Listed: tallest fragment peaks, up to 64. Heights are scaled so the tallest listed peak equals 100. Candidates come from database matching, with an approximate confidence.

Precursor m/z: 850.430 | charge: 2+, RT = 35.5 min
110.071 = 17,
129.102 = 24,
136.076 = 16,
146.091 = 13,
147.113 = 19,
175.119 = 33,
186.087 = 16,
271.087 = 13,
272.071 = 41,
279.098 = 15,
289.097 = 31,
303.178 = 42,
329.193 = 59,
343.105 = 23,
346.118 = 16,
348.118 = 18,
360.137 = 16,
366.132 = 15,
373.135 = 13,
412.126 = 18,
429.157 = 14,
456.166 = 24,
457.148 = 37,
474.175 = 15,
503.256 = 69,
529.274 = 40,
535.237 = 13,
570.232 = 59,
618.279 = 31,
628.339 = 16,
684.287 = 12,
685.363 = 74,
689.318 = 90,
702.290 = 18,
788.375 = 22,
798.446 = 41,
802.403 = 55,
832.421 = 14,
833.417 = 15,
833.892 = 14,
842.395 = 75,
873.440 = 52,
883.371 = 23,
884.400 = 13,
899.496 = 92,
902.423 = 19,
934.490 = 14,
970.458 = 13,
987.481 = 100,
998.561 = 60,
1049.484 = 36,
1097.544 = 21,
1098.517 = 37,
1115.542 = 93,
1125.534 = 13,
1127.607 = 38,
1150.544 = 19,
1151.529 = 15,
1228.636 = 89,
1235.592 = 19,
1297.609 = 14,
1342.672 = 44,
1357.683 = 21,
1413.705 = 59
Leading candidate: VGGEETEVTIGGLEPGR
Probability correct: 99%
Modifications: none
Elemental formula: C71H118N20O28
Explained intensity: 30%
Cleavages seen: 10 of 16
Measured neutral mass: 1698.845 Da
Order not shown by the fragments: V1-E4, G12-E14, P15-G16
Ion assignments:
129.10  a2+
175.12  y1+
329.19  y3+
360.14  int EET
373.14  int GGEE
628.34  y6+
684.29  b7-H2O+
685.36  y7+
702.29  b7+
798.45  y8+
884.40  b9-H2O+
899.50  y9+
902.42  b9+
998.56  y10+
1127.61  y11+
1228.64  y12+
1357.68  y13+
Probable co-eluting peptide: QC[Carbamidomethyl]ANLQNAIADAEQR, charge 2, m/z 851.40; its peaks: b2+ 289.10, y2+ 303.18, b4+ 474.18, y4+ 503.26, y5+ 618.28, y6+ 689.32, y7+ 802.40, y8+ 873.44, y9+ 987.48, y10+ 1115.54, y12+ 1342.67, y13+ 1413.71

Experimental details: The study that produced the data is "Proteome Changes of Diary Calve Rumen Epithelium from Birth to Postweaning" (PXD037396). Sample species: Bos taurus. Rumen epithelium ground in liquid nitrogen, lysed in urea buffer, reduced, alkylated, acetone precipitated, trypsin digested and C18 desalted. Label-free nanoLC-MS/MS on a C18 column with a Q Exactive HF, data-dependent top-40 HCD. The sample: strain: Holstein; material: rumen epithelium. enzyme=trypsin. The measurements used Q Exactive HF as the mass spectrometer and HCD for fragmentation.